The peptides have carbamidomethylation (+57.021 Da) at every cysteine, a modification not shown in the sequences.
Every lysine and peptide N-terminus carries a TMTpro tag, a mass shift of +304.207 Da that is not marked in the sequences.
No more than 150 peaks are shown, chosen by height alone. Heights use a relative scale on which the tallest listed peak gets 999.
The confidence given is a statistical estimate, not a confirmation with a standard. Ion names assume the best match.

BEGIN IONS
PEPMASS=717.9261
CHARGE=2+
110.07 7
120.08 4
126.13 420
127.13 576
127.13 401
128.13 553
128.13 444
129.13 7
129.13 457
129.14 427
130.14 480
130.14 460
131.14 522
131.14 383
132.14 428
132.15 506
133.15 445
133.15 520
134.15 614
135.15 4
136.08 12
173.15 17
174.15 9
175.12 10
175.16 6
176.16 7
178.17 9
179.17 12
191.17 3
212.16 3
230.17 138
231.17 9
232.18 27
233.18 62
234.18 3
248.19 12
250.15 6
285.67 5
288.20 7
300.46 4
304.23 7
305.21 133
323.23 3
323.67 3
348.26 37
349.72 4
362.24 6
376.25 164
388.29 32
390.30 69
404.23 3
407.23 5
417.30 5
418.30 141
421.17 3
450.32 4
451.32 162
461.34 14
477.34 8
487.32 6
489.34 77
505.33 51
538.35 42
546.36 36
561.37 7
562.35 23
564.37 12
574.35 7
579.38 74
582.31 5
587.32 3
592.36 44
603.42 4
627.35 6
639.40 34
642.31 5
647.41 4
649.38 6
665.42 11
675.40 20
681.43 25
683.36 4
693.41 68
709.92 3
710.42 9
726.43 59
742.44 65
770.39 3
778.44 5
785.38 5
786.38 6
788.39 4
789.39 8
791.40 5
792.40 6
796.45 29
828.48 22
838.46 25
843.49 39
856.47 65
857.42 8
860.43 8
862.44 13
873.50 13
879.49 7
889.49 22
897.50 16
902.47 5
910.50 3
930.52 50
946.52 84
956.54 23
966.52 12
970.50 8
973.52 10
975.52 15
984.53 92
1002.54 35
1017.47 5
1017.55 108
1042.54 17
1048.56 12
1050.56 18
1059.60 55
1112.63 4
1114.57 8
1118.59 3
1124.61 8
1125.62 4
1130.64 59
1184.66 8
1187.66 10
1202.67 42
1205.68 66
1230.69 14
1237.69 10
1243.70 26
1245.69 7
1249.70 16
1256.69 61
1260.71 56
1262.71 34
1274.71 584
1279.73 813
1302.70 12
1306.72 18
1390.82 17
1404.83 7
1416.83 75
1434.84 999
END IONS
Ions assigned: 451.32 is y1, 579.38 is y2, 742.44 is y3, 843.49 is y4, 930.52 is y5, 1017.55 is y6, 418.30 is b1, 505.33 is b2, 592.36 is b3, 693.41 is b4, 856.47 is b5, 984.53 is b6, 561.37 is y2-18, 562.35 is y2-17, 487.32 is b2-18, 574.35 is b3-18, 675.40 is b4-18, 838.46 is b5-18, 966.52 is b6-18, 390.30 is a1, 477.34 is a2, 564.37 is a3, 665.42 is a4, 828.48 is a5, 956.54 is a6, 1434.84 is precursor, 136.08 is imm(Y), 305.21 is whole tag, 126.13 is reporter, 127.13 is reporter, 127.13 is reporter, 128.13 is reporter, 128.13 is reporter, 129.13 is reporter, 129.13 is reporter, 129.14 is reporter, 130.14 is reporter, 130.14 is reporter, 131.14 is reporter, 131.14 is reporter, 132.14 is reporter, 132.15 is reporter, 133.15 is reporter, 133.15 is reporter, 134.15 is reporter, 135.15 is reporter
Top candidate: LSSTYQK
Match confidence: 0.99
Calculated mass: 1433.8375 Da; Explained intensity: 75%; Bonds covered: 6 of 6; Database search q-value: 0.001; Taxon: Python bivittatus; Neutral mass: 1433.838 Da; Order taken from the database: none

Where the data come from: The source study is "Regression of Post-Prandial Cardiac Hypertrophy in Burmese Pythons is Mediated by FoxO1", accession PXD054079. The sample material stems from Python bivittatus. Sample details: material: heart ventricle tissue; mixed: pooled feeding timepoints (TMT multiplex). Enzyme: trypsin. The instrument used was Q Exactive HF-X. Multiply charged fragments may be listed at their singly charged m/z, since the data were charge-deconvoluted.